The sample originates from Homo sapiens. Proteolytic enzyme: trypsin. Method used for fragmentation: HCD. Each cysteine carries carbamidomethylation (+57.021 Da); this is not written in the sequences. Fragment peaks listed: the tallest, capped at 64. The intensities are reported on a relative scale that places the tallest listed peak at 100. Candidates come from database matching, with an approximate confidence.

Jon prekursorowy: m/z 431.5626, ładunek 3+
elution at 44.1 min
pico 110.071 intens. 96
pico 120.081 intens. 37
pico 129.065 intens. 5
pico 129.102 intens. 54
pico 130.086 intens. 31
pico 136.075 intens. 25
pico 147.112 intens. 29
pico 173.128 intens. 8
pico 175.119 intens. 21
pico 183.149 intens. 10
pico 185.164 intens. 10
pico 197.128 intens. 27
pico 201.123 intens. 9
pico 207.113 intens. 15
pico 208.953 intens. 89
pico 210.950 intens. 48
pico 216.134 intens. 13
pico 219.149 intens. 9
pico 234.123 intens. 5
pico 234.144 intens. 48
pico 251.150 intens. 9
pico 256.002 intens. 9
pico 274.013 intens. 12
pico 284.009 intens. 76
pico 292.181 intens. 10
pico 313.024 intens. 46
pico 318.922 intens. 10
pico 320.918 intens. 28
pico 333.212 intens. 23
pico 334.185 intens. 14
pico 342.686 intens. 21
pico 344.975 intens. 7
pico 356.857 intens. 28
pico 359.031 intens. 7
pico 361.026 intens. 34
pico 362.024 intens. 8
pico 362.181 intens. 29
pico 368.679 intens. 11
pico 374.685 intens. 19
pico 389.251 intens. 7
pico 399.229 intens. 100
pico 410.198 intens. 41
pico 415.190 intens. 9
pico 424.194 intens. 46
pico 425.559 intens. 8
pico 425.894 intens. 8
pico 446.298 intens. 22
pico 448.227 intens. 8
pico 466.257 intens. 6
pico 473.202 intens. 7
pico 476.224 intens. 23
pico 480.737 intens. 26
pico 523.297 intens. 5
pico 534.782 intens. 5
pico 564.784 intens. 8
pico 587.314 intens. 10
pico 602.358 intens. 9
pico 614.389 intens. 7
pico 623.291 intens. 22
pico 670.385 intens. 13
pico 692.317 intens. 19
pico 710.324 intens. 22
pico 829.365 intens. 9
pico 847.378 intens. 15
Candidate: (pyro)-QIHNFSHLVSK
How sure: 99%
PTMs: cyclisation to pyroglutamate on the N-terminus
Theoretical neutral mass: 1291.6673 Da
Error: -1.0 ppm
Matched intensity: 51%
Source protein: Large subunit GTPase 1 homolog (LSG1, Q9H089)
Location: 356-366
Species: Homo sapiens
Observed mass: 1291.666 Da
Order not fixed by the main ion series: Q1-I2
Ion assignments: immonium H at 110.071 | y1-H2O at 129.102 | y2 at 234.144 | b7++ at 424.194 | immonium F at 120.081 | y1-NH3 at 130.086 | y1 at 147.112 | b3 at 362.181 | y9+++ at 356.857 | a2 at 197.128 | b8++ at 480.737 | b4 at 476.224 | y3 at 333.212 | b5 at 623.291 | y4 at 446.298 | b6 at 710.324 | b6-H2O at 692.317 | b7 at 847.378 | b2-H2O at 207.113 | a3 at 334.185 | y2-H2O at 216.134 | y6 at 670.385 | y5++ at 292.181 | b7-H2O++ at 415.190 | b7-H2O at 829.365 | internal-IH at 251.150 | a4 at 448.227 | precursor-H2O+++ isotope at 425.894 | precursor-H2O+++ at 425.559 | b10-H2O++ at 564.784 | y8++ at 466.257 | y9++ at 534.782